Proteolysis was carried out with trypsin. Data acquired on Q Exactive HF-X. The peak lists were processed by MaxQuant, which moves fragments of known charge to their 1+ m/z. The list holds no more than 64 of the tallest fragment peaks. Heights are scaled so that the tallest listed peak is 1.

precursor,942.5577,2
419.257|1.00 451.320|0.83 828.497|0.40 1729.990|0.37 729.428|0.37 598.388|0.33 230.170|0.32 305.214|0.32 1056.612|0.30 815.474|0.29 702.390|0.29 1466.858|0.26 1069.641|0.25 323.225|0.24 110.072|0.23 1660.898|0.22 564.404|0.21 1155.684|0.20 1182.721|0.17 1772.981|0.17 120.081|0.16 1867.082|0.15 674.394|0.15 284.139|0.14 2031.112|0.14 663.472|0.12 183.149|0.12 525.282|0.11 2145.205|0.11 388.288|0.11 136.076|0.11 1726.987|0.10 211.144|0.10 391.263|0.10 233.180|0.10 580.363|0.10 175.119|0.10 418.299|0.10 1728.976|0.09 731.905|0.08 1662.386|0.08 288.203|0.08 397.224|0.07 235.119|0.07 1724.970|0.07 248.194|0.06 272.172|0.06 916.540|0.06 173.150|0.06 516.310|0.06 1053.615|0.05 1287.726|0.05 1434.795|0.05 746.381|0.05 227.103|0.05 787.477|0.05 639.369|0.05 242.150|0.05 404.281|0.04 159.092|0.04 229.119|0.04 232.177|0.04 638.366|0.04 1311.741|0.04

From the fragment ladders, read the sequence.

The 2+ precursor at m/z 942.5577 corresponds to a neutral mass of 1883.101 Da.

y series, C-terminal residue first, counted from water plus a proton (19.018):
y1 451.320: +432.302 = K(+304.21)
y2 598.388: +147.068 = F
y3 729.428: +131.040 = M
y4 828.497: +99.069 = V
y6 1069.641: +241.144 = a gap that may be L/I + Q (this step gives no order)
y7 1182.721: +113.080 = L/I
How far from the last y ion to MH+? 701.39 = residues left unassigned

b series, N-terminal end first, starting from the mass of a proton (1.007):
b1 419.257: +418.250 = N with the terminal +304.21
b2 516.310: +97.053 = P
b3 702.390: +186.080 = W
b4 815.474: +113.084 = L/I
b6 1056.612: +241.138 = a gap that may be L/I + Q (this step gives no order)
b7 1155.684: +99.072 = V
The whole peptide (MH+ - H2O) lies 710.41 above the last b ion, matching residues left unassigned

The steps fix [+304.2071]-NPWL<241.138>VMFK[+304.2071], where a mass stands for residues that they leave open. L is written for L/I.

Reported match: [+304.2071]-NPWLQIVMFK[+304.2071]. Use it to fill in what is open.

241.138: QI, 241.143 by calculation
Its calculated mass is 1883.099 Da, and the precursor gives 1883.101.

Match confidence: 99%
Identified fragments:
b1+	419.257
y1+	451.320
y4+	828.497
y3+	729.428
y2+	598.388
whole tag	305.214
b6+	1056.612
b4+	815.474
b3+	702.390
y6+	1069.641
b7+	1155.684
y7+	1182.721
immonium F	120.081
a3+	674.394
PW internal	284.139
PWLQ internal	525.282
a1+	391.263
PWL internal	397.224
b2+	516.310
a4+	787.477
LQ internal	242.150
immonium W	159.092
PWLQI internal	638.366